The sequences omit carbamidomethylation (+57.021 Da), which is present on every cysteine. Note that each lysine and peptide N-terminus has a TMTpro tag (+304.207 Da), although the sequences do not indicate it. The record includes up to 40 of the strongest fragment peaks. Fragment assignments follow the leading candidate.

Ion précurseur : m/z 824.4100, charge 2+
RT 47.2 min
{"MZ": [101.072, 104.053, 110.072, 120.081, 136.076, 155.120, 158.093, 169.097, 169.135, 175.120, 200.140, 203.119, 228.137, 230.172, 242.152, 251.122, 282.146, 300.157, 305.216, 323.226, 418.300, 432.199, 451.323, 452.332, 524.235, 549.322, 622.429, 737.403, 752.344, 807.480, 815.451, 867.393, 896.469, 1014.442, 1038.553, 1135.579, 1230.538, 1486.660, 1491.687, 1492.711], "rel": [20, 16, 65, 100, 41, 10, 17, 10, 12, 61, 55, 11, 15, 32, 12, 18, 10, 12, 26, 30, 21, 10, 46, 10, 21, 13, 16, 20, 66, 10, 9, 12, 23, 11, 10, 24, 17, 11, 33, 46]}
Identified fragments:
175.120  y1 +R
524.235  y4 +MSM
752.344  y6 +VE
1014.442  y8 +FD
418.300  b1 +L
896.469  b5
158.093  y1-NH3
104.053  imm M
120.081  imm F
305.216  tag ion
Proposed peptide: LSEFDVEMSMR
P(correct): 99%
Calculated mass: 1646.7969 Da; Mass error: +5.2 ppm; Matched intensity: 36%; Bonds covered: 5 of 10; Protein match: Thimet oligopeptidase (Thop1, Q8C1A5); Protein positions: 105-115; Species: Mus musculus; Neutral mass: 1646.805 Da

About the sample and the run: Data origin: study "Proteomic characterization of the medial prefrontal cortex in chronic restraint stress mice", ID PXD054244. This one is from Mus musculus. Recorded for this sample: material: medial prefrontal cortex. Protease for the digest: trypsin. The measurements were made on Orbitrap Fusion Lumos.